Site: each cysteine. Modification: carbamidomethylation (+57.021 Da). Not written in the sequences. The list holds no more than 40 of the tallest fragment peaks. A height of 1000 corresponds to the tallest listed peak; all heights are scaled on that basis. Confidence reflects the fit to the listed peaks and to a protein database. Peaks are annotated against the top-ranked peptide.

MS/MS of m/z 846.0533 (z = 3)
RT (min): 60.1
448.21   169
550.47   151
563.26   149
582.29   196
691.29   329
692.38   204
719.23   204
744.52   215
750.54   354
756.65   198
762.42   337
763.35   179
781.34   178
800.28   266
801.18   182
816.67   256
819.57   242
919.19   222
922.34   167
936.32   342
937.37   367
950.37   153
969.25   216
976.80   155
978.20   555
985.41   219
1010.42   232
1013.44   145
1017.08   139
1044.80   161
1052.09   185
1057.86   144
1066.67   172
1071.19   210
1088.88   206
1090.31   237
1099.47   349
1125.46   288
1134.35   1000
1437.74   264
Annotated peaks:
448.21  y4
550.47  y10++
563.26  y5
582.29  b6
691.29  y6
719.23  b13++
756.65  y13++
762.42  y7
763.35  y7 13C
800.28  y14++
936.32  y9
937.37  b9
978.20  y17++
1044.80  b19++
1088.88  b20++
1099.47  y10
1134.35  y20++
1437.74  b13
Sequences that fit:
- GVLPTNPEESWQVYSSAQDSEGR: 90%
Mods: none
Chemical formula: C108H162N30O41
Calculated monoisotopic mass: 2535.1514 Da
Share of listed intensity explained: 55%
Bond coverage: 11 of 22
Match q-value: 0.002
Precursor neutral mass: 2535.138 Da

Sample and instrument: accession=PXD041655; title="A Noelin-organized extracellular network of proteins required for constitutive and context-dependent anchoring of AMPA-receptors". Organisms in this study: Mus musculus and Rattus norvegicus. Sample details: method: Orbitrap Elite, nanoLC-MS/MS, CID top-10, positive; genotype: wild type; treatment: affinity purification with anti-His-tag antibody. Digestion of the proteins employed trypsin. Peptides were fragmented with CID. The fragment scans are low resolution (about ±0.5 m/z).